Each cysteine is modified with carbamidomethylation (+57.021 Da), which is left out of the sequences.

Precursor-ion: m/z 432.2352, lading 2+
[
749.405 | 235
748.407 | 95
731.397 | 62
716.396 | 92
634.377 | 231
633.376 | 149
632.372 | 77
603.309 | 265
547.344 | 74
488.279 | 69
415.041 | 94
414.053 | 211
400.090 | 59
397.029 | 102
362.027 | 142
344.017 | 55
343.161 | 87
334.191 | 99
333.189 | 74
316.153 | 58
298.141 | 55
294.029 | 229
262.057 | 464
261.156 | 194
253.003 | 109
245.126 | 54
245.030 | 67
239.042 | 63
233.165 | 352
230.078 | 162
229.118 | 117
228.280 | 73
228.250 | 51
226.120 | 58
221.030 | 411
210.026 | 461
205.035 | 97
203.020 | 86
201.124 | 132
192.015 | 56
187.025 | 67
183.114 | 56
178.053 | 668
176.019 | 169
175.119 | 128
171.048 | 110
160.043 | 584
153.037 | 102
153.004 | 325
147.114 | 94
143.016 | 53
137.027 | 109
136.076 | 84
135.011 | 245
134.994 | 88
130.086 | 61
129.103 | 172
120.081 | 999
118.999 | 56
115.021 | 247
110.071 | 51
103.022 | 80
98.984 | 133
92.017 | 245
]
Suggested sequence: FIDNINK (fairly high, 95%)
Residues whose order the peaks leave open: N4-I5
What each peak is: 120.081: immonium F; 129.103: y1-H2O; 130.086: y1-NH3; 147.114: y1; 233.165: a2; 261.156: b2; 343.161: int. IDN; 488.279: y4; 603.309: b5; 716.396: y6

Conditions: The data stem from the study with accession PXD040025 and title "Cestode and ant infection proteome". Organism of origin: Temnothorax nylanderi. Haemolymph in ammonium bicarbonate, reduced (DTT), alkylated (iodoacetamide), LysC/trypsin digested, C18 StageTip; nanoLC 50 cm C18, 90 min gradient, Orbitrap Exploris 480 Top20 DDA with HCD. Peptides were generated by digestion with trypsin. The peptide ions were fragmented by HCD.